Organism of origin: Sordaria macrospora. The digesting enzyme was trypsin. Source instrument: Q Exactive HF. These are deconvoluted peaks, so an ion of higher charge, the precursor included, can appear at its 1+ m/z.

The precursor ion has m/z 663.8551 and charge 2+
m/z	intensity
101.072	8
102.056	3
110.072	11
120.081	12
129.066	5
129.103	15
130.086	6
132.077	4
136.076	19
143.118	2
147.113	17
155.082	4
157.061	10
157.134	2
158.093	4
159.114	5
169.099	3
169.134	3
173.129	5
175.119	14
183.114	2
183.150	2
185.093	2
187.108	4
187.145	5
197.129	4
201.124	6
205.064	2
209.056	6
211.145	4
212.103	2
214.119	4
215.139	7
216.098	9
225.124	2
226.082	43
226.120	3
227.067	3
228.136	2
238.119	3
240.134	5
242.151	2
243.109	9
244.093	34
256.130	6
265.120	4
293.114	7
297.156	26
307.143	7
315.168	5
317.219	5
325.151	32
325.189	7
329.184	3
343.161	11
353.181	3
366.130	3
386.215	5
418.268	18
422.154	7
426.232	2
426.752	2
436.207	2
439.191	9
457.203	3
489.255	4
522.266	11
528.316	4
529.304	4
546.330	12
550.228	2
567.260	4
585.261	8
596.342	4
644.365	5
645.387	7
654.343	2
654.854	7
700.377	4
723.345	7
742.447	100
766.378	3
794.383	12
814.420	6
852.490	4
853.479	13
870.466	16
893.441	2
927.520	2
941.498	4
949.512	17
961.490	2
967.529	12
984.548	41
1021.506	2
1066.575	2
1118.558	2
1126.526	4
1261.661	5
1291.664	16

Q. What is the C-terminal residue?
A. Lysine (K)

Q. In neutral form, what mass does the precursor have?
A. Mass (neutral) 1325.696 Da, computed as (m/z − 1.00728) × 2.

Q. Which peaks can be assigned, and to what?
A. 147.113 = y_1; 317.219 = y_3; 418.268 = y_4; 546.330 = y_5; 645.387 = y_6; 742.447 = y_7; 984.548 = y_9; 157.061 = b_1; 244.093 = b_2; 343.161 = b_3; 457.203 = b_4; 585.261 = b_5; 129.103 = y_1-H2O; 130.086 = y_1-NH3; 528.316 = y_5-H2O; 529.304 = y_5-NH3; 852.490 = y_8-H2O; 853.479 = y_8-NH3; 426.752 = y_8-H2O²⁺; 967.529 = y_9-NH3; 226.082 = b_2-H2O; 227.067 = b_2-NH3; 325.151 = b_3-H2O; 439.191 = b_4-H2O; 129.066 = a_1; 216.098 = a_2; 315.168 = a_3; 654.854 = precursor-H2O²⁺; 159.114 = int(SV-CO); 169.099 = int(SV-H2O); 169.134 = int(PV-CO); 187.108 = int(SV); 197.129 = int(PV); 214.119 = int(VN); 226.120 = int(QP); 228.136 = int(VQ); 243.109 = int(NQ); 325.189 = int(QPV); 329.184 = int(VQT); 426.232 = int(PVQT); 596.342 = int(PVQTGL); 101.072 = imm Q

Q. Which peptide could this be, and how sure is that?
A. {"[+27.9949]-QSVNQPVQTGLK": "strong, 85%"}

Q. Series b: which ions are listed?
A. b1, b2, b3, b4 and b5.

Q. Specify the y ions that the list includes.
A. y1, y3, y4, y5, y6, y7 and y9.

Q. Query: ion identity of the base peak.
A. The ion observed at m/z 742.447 is y_7. It represents the last 7 residues (PVQTGLK), charge 1+.